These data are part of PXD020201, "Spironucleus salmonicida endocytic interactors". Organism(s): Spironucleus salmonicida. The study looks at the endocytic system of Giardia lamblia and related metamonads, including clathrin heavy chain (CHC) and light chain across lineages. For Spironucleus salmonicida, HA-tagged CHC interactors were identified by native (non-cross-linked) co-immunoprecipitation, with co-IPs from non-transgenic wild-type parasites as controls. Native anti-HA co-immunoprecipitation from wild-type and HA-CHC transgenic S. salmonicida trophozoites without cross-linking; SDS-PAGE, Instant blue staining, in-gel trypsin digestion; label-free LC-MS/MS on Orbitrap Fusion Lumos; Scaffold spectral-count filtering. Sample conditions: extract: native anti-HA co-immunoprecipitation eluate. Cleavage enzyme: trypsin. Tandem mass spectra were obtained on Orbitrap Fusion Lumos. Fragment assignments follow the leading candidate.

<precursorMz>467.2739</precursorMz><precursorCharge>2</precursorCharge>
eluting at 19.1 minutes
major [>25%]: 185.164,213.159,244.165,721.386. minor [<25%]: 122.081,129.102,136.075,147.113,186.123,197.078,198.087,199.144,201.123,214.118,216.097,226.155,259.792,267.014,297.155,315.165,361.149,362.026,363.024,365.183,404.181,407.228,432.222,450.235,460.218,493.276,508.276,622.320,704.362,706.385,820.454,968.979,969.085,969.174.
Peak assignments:
  147.113 y1
  244.165 y2
  407.228 y3
  508.276 y4
  622.320 y5
  721.386 y6
  820.454 y7
  213.159 b2
  129.102 y1-H2O
  226.155 y2-H2O
  704.362 y6-NH3
  185.164 a2
  186.123 internal VN-CO
  198.087 internal NT-H2O
  199.144 internal VV
  214.118 internal VN
  216.097 internal NT
  297.155 internal VNT-H2O
  315.165 internal VNT
  136.075 immonium Y
Top candidate: IVVNTYPK (99%)
Molecular formula: C44H72N10O12
Matched intensity: 80%
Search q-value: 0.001
Protein: Uncharacterized protein (SS50377_16237, V6LT13)
Residues the ladder does not order: none